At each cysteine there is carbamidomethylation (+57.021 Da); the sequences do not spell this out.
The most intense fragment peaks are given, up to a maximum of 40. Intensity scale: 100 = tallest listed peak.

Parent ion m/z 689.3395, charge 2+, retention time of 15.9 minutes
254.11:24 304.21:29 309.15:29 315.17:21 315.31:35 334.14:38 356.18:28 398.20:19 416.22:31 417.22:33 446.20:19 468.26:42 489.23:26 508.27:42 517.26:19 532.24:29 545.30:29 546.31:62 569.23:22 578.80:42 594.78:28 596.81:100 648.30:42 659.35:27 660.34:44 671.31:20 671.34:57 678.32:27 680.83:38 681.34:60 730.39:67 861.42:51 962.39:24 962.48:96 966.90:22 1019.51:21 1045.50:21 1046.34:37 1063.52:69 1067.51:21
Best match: ADKTTMANGIEAR (confidence 0.99)
Formula: C55H96N18O21S; Theoretical neutral mass: 1376.6718 Da; Mass error: -5.3 ppm; Matched intensity: 36%; Source protein: asparagine synthase (glutamine-hydrolyzing) (SAMN05444388_1069, A0A1M5PR54); Protein positions: 372-384; Organism: Flavobacterium johnsoniae; Order taken from the database: A1-K3, G9-R13
Ion assignments: 315.17 [b3], 398.20 [b4-H2O], 416.22 [b4], 517.26 [b5], 545.30 [y5], 648.30 [b6], 659.35 [y6], 680.83 [prec-NH3++], 730.39 [y7], 861.42 [y8], 962.48 [y9], 1045.50 [y10-H2O], 1063.52 [y10]

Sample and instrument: The specimen is from Flavobacterium johnsoniae. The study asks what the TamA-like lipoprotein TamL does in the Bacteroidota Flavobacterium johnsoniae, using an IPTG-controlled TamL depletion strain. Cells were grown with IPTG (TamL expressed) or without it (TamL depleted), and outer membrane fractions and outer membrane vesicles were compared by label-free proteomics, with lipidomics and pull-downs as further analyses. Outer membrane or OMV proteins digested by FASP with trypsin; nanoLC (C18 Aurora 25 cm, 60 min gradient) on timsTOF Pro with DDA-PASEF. Recorded for this sample: medium: CYE medium. Peptides were generated by digestion with trypsin. Recorded on timsTOF Pro.